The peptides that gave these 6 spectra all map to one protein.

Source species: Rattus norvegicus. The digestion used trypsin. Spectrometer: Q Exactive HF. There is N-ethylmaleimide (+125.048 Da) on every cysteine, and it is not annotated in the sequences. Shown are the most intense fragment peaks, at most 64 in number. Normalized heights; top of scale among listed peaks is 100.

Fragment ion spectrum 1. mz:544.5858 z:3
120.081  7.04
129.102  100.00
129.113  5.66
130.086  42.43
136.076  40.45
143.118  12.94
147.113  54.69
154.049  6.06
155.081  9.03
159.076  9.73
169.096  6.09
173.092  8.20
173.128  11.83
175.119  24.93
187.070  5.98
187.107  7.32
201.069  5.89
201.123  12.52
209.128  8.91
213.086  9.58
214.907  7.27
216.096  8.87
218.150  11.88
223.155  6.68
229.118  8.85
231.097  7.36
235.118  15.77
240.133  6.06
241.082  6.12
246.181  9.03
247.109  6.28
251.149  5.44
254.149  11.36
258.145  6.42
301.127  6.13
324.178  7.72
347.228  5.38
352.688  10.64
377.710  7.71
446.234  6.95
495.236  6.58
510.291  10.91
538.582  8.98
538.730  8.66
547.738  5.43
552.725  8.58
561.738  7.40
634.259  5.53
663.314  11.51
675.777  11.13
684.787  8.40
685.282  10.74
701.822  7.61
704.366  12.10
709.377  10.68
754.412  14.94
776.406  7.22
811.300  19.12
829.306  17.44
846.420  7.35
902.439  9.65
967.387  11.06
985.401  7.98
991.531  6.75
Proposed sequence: EACREDVGHYTVK (99%)
Ion assignments:
120.081  7.04 none
129.102  100.00 y1-H2O
129.113  5.66 imm. R
130.086  42.43 y1-NH3
136.076  40.45 imm. Y
143.118  12.94 none
147.113  54.69 y1
154.049  6.06 none
155.081  9.03 none
159.076  9.73 none
169.096  6.09 none
173.092  8.20 a2
173.128  11.83 none
175.119  24.93 none
187.070  5.98 none
187.107  7.32 none
201.069  5.89 none
201.123  12.52 none
209.128  8.91 none
213.086  9.58 none
214.907  7.27 none
216.096  8.87 none
218.150  11.88 none
223.155  6.68 none
229.118  8.85 none
231.097  7.36 none
235.118  15.77 none
240.133  6.06 none
241.082  6.12 none
246.181  9.03 y2
247.109  6.28 none
251.149  5.44 none
254.149  11.36 none
258.145  6.42 none
301.127  6.13 none
324.178  7.72 y5^2+
347.228  5.38 y3
352.688  10.64 y6^2+
377.710  7.71 none
446.234  6.95 none
495.236  6.58 none
510.291  10.91 y4
538.582  8.98 p-H2O^3+
538.730  8.66 none
547.738  5.43 none
552.725  8.58 b9-H2O^2+
561.738  7.40 b9^2+
634.259  5.53 b10-H2O^2+
663.314  11.51 none
675.777  11.13 none
684.787  8.40 b11-H2O^2+
685.282  10.74 b11-NH3^2+
701.822  7.61 none
704.366  12.10 y6
709.377  10.68 none
754.412  14.94 none
776.406  7.22 none
811.300  19.12 b6-H2O
829.306  17.44 b6
846.420  7.35 none
902.439  9.65 none
967.387  11.06 b8-H2O
985.401  7.98 b8
991.531  6.75 none

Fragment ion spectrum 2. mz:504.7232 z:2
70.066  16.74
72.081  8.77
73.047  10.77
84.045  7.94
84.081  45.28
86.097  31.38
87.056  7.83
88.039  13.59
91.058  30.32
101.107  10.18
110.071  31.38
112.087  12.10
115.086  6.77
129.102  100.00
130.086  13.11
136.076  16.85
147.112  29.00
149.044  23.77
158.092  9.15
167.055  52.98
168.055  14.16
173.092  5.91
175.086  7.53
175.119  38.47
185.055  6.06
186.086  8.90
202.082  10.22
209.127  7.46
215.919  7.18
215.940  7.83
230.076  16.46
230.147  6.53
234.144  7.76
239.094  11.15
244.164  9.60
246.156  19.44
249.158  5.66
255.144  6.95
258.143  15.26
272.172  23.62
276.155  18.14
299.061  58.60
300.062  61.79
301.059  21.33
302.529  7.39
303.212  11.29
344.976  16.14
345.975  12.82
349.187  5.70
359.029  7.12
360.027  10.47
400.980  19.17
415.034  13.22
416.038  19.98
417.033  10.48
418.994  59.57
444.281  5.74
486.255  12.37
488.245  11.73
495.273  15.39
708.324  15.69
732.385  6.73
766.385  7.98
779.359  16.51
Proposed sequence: NDAGYSEPR (99%)
Ion assignments:
70.066  16.74 imm. P
72.081  8.77 none
73.047  10.77 none
84.045  7.94 imm. E-H2O
84.081  45.28 none
86.097  31.38 none
87.056  7.83 a1
88.039  13.59 imm. D
91.058  30.32 none
101.107  10.18 none
110.071  31.38 none
112.087  12.10 imm. R-NH3
115.086  6.77 none
129.102  100.00 none
130.086  13.11 none
136.076  16.85 imm. Y
147.112  29.00 none
149.044  23.77 none
158.092  9.15 y1-NH3
167.055  52.98 none
168.055  14.16 none
173.092  5.91 none
175.086  7.53 none
175.119  38.47 y1
185.055  6.06 none
186.086  8.90 none
202.082  10.22 a2
209.127  7.46 none
215.919  7.18 none
215.940  7.83 none
230.076  16.46 b2
230.147  6.53 none
234.144  7.76 none
239.094  11.15 none
244.164  9.60 none
246.156  19.44 none
249.158  5.66 none
255.144  6.95 y2-NH3
258.143  15.26 none
272.172  23.62 y2
276.155  18.14 none
299.061  58.60 none
300.062  61.79 none
301.059  21.33 none
302.529  7.39 none
303.212  11.29 none
344.976  16.14 none
345.975  12.82 none
349.187  5.70 none
359.029  7.12 none
360.027  10.47 none
400.980  19.17 none
415.034  13.22 none
416.038  19.98 none
417.033  10.48 none
418.994  59.57 none
444.281  5.74 none
486.255  12.37 none
488.245  11.73 y4
495.273  15.39 none
708.324  15.69 y6
732.385  6.73 none
766.385  7.98 none
779.359  16.51 y7

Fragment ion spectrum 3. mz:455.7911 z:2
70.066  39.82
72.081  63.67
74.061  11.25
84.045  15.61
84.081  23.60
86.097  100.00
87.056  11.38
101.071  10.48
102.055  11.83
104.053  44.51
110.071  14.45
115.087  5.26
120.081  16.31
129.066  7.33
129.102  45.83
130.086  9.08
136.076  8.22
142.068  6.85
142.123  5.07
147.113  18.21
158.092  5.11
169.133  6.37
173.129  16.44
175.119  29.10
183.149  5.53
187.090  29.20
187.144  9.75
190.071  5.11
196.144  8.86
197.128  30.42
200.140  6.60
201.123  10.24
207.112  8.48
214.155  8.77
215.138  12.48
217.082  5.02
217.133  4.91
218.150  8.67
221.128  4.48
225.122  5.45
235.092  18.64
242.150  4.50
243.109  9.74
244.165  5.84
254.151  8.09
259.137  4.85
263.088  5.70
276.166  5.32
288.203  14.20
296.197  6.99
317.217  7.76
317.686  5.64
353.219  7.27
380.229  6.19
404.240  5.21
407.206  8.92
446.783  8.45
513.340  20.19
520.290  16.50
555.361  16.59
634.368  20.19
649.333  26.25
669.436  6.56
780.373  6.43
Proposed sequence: QLGVPVVAK (98%)
Ion assignments:
70.066  39.82 imm. P
72.081  63.67 imm. V
74.061  11.25 none
84.045  15.61 imm. Q-NH3
84.081  23.60 imm. K-NH3
86.097  100.00 imm. L/I
87.056  11.38 none
101.071  10.48 a1
102.055  11.83 none
104.053  44.51 none
110.071  14.45 none
115.087  5.26 none
120.081  16.31 none
129.066  7.33 none
129.102  45.83 y1-H2O
130.086  9.08 y1-NH3
136.076  8.22 none
142.068  6.85 none
142.123  5.07 none
147.113  18.21 y1
158.092  5.11 none
169.133  6.37 none
173.129  16.44 none
175.119  29.10 none
183.149  5.53 none
187.090  29.20 none
187.144  9.75 none
190.071  5.11 none
196.144  8.86 none
197.128  30.42 none
200.140  6.60 y2-H2O
201.123  10.24 y2-NH3
207.112  8.48 none
214.155  8.77 a2
215.138  12.48 none
217.082  5.02 none
217.133  4.91 none
218.150  8.67 y2
221.128  4.48 none
225.122  5.45 b2-NH3
235.092  18.64 none
242.150  4.50 b2
243.109  9.74 none
244.165  5.84 none
254.151  8.09 int GVP
259.137  4.85 none
263.088  5.70 none
276.166  5.32 none
288.203  14.20 none
296.197  6.99 int VPV
317.217  7.76 y3
317.686  5.64 none
353.219  7.27 int GVPV
380.229  6.19 b4-H2O
404.240  5.21 none
407.206  8.92 none
446.783  8.45 p-H2O^2+
513.340  20.19 y5
520.290  16.50 none
555.361  16.59 none
634.368  20.19 none
649.333  26.25 none
669.436  6.56 y7
780.373  6.43 none
Likely co-fragmented peptide: MMEIMTR/2 at m/z 456.21, with y1 175.119, b2 263.088, y2 276.166, y3 407.206, y4 520.290, y5 649.333, y6 780.373

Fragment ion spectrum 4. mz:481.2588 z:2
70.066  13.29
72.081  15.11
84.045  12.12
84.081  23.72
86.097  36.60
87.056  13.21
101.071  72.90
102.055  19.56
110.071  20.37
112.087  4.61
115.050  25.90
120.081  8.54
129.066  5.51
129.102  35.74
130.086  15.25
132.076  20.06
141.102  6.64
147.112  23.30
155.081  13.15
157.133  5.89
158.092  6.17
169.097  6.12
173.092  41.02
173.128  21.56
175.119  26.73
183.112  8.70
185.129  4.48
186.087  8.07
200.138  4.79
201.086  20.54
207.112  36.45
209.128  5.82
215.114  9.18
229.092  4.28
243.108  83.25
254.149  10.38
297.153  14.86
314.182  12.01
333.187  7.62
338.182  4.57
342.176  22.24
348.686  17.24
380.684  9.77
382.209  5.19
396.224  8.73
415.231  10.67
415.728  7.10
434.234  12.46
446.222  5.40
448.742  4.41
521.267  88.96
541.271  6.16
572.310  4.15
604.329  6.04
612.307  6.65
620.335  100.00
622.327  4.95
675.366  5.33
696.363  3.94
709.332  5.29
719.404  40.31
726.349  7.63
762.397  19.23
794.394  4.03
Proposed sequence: GGQVVSTSAR (99%)
Ion assignments:
70.066  13.29 none
72.081  15.11 imm. V
84.045  12.12 imm. Q-NH3
84.081  23.72 none
86.097  36.60 none
87.056  13.21 a2
101.071  72.90 imm. Q
102.055  19.56 none
110.071  20.37 none
112.087  4.61 imm. R-NH3
115.050  25.90 b2
120.081  8.54 none
129.066  5.51 none
129.102  35.74 none
130.086  15.25 none
132.076  20.06 none
141.102  6.64 none
147.112  23.30 none
155.081  13.15 none
157.133  5.89 none
158.092  6.17 y1-NH3
169.097  6.12 none
173.092  41.02 none
173.128  21.56 none
175.119  26.73 y1
183.112  8.70 none
185.129  4.48 none
186.087  8.07 int GQ
200.138  4.79 none
201.086  20.54 none
207.112  36.45 none
209.128  5.82 none
215.114  9.18 a3
229.092  4.28 none
243.108  83.25 b3
254.149  10.38 none
297.153  14.86 none
314.182  12.01 a4
333.187  7.62 y3
338.182  4.57 none
342.176  22.24 b4
348.686  17.24 none
380.684  9.77 none
382.209  5.19 none
396.224  8.73 none
415.231  10.67 y8-H2O^2+
415.728  7.10 none
434.234  12.46 y4
446.222  5.40 none
448.742  4.41 none
521.267  88.96 y5
541.271  6.16 none
572.310  4.15 none
604.329  6.04 none
612.307  6.65 none
620.335  100.00 y6
622.327  4.95 none
675.366  5.33 none
696.363  3.94 none
709.332  5.29 none
719.404  40.31 y7
726.349  7.63 none
762.397  19.23 none
794.394  4.03 none

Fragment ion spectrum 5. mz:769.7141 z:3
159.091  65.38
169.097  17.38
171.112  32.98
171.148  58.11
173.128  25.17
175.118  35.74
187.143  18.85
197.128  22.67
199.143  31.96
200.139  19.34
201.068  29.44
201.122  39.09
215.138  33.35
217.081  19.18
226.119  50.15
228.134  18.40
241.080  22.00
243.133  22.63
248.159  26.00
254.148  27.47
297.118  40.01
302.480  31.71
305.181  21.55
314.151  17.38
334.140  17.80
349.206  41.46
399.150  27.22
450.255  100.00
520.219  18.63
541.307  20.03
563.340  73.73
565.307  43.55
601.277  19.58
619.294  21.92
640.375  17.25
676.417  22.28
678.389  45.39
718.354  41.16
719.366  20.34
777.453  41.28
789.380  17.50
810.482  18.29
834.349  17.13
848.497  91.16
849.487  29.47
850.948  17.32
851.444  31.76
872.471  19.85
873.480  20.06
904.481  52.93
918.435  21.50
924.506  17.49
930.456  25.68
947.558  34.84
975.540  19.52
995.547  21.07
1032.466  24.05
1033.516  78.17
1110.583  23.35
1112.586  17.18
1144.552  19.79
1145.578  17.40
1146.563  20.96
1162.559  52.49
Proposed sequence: VVWSM[Oxidation]VAENLEECIITTTK (99%)
Ion assignments:
159.091  65.38 imm. W
169.097  17.38 none
171.112  32.98 none
171.148  58.11 a2
173.128  25.17 none
175.118  35.74 none
187.143  18.85 none
197.128  22.67 none
199.143  31.96 b2
200.139  19.34 none
201.068  29.44 none
201.122  39.09 none
215.138  33.35 none
217.081  19.18 none
226.119  50.15 none
228.134  18.40 none
241.080  22.00 none
243.133  22.63 none
248.159  26.00 y2
254.148  27.47 none
297.118  40.01 none
302.480  31.71 none
305.181  21.55 none
314.151  17.38 none
334.140  17.80 int SM[Oxidation]V
349.206  41.46 y3
399.150  27.22 none
450.255  100.00 y4
520.219  18.63 int VWSM[Oxidation]
541.307  20.03 none
563.340  73.73 y5
565.307  43.55 none
601.277  19.58 b5-H2O
619.294  21.92 b5
640.375  17.25 none
676.417  22.28 y6
678.389  45.39 none
718.354  41.16 b6
719.366  20.34 none
777.453  41.28 none
789.380  17.50 none
810.482  18.29 none
834.349  17.13 none
848.497  91.16 none
849.487  29.47 none
850.948  17.32 none
851.444  31.76 none
872.471  19.85 none
873.480  20.06 none
904.481  52.93 y7
918.435  21.50 b8
924.506  17.49 none
930.456  25.68 none
947.558  34.84 none
975.540  19.52 none
995.547  21.07 none
1032.466  24.05 b9
1033.516  78.17 y8
1110.583  23.35 none
1112.586  17.18 none
1144.552  19.79 y9-H2O
1145.578  17.40 b10
1146.563  20.96 none
1162.559  52.49 y9

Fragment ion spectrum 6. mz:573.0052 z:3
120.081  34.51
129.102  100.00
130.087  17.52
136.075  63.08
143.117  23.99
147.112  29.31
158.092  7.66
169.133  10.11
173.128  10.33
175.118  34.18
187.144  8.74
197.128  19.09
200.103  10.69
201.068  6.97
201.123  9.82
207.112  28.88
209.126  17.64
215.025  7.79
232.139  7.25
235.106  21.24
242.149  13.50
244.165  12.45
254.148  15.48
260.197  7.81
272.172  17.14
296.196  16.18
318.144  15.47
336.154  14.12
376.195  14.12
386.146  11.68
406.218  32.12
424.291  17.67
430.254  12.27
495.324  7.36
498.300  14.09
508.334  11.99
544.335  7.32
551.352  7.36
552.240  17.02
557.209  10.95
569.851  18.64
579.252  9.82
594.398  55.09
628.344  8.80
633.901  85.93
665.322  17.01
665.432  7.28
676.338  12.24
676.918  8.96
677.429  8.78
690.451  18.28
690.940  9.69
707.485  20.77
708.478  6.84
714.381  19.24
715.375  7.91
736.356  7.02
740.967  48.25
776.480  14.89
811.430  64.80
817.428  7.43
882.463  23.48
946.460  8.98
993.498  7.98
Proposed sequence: AVKPVVIQAPSETHIK (99%)
Ion assignments:
120.081  34.51 none
129.102  100.00 y1-H2O
130.087  17.52 y1-NH3
136.075  63.08 none
143.117  23.99 a2
147.112  29.31 y1
158.092  7.66 none
169.133  10.11 none
173.128  10.33 none
175.118  34.18 none
187.144  8.74 none
197.128  19.09 none
200.103  10.69 none
201.068  6.97 none
201.123  9.82 none
207.112  28.88 none
209.126  17.64 none
215.025  7.79 none
232.139  7.25 none
235.106  21.24 none
242.149  13.50 none
244.165  12.45 none
254.148  15.48 none
260.197  7.81 y2
272.172  17.14 none
296.196  16.18 int PVV
318.144  15.47 none
336.154  14.12 none
376.195  14.12 none
386.146  11.68 none
406.218  32.12 y7^2+
424.291  17.67 int VKPV
430.254  12.27 none
495.324  7.36 b5
498.300  14.09 y4
508.334  11.99 none
544.335  7.32 none
551.352  7.36 none
552.240  17.02 int PSETH
557.209  10.95 none
569.851  18.64 none
579.252  9.82 none
594.398  55.09 b6
628.344  8.80 none
633.901  85.93 none
665.322  17.01 int PSETHI
665.432  7.28 none
676.338  12.24 none
676.918  8.96 none
677.429  8.78 none
690.451  18.28 b7-NH3
690.940  9.69 none
707.485  20.77 b7
708.478  6.84 none
714.381  19.24 y6
715.375  7.91 none
736.356  7.02 none
740.967  48.25 none
776.480  14.89 none
811.430  64.80 y7
817.428  7.43 none
882.463  23.48 y8
946.460  8.98 none
993.498  7.98 y9-NH3

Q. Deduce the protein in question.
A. Titin (Ttn, A0A8I5ZUN3).